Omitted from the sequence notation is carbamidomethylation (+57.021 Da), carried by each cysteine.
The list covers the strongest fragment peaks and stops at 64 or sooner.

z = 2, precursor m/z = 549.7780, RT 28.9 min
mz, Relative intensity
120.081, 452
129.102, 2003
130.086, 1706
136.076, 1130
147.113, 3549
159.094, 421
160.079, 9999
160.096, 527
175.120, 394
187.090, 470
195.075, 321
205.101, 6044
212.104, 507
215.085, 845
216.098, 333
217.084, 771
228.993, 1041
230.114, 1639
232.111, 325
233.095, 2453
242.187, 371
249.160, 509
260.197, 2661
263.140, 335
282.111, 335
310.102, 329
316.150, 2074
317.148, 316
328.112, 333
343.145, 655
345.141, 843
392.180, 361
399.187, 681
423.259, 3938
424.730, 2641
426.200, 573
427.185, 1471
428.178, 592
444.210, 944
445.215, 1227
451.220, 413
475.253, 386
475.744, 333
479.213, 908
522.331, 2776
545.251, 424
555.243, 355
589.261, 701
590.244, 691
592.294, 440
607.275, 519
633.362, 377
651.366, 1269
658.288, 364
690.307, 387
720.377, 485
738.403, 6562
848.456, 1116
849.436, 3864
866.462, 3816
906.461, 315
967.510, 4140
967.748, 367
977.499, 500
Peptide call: MTQSEVYLK
Est. probability: 0.99
Other possibilities: none found
Calculated monoisotopic mass: 1097.5427 Da | Error: -1.1 ppm | Cleavages seen: 8 of 8
Fragment assignments: y1 (147.11); y2 (260.20); y3 (423.26); y4 (522.33); y5 (651.37); y6 (738.40); y7 (866.46); y8 (967.51); b2 (233.10); y1-H2O (129.10); y1-NH3 (130.09); y2-H2O (242.19); y5-H2O (633.36); y7-H2O (848.46); y7-NH3 (849.44); y7-H2O++ (424.73); y8-H2O++ (475.25); y8-NH3++ (475.74); b2-H2O (215.09); b3-H2O (343.15); b6-H2O (658.29); a2 (205.10); TQ-H2O internal (212.10); QS internal (216.10); SE internal (217.08); TQ internal (230.11); VY internal (263.14); SEV internal (316.15); TQS internal (317.15); QSE internal (345.14); EVY internal (392.18); QSEV internal (444.21); SEVY internal (479.21); imm. Y (136.08)

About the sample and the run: Conditions of this sample: organism: Metallosphaera javensis; material: whole cells; treatment: none (host monoculture). Enzyme used for proteolysis: trypsin. Fragment spectra were generated by HCD and measured on Orbitrap Exploris 480.